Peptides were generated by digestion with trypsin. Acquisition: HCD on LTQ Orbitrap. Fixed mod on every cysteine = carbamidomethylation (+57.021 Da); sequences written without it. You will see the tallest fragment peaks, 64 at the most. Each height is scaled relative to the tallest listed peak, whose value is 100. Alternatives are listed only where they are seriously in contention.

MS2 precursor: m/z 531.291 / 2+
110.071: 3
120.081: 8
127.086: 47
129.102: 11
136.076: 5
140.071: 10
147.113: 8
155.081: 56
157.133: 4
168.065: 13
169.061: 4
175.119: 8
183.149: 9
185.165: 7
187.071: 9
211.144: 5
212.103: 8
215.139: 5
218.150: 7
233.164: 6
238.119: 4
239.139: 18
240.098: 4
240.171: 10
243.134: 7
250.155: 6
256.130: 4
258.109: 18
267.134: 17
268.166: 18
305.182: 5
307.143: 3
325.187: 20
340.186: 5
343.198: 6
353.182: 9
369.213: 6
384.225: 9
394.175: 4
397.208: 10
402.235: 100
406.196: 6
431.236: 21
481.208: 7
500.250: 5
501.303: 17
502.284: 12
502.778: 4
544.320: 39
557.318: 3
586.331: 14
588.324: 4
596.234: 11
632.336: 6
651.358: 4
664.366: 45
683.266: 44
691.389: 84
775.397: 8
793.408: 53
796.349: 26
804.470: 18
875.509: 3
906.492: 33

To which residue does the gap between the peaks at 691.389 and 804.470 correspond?
The residue matching the gap of 113.081 is leucine or isoleucine (L/I), residue mass 113.084.

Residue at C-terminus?
Arginine (R).

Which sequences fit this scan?
- EGAIFLNAAR (confidence 98%)

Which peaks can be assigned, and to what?
mz,ion
120.081,imm. F
169.061,b2-18
175.119,y1
187.071,b2
240.098,b3-18
258.109,b3
353.182,b4-18
431.236,y4
500.250,b5-18
544.320,y5
691.389,y6
804.470,y7
875.509,y8
Another precursor seems to contribute: GPLEYVPSAK, 2+, precursor 530.79. Ions: y1 147.113, b2 155.081, y2 218.150, b3 268.166, y3 305.182, b4 397.208, y4 402.235, y5 501.303, y6 664.366, y7 793.408, y8 906.492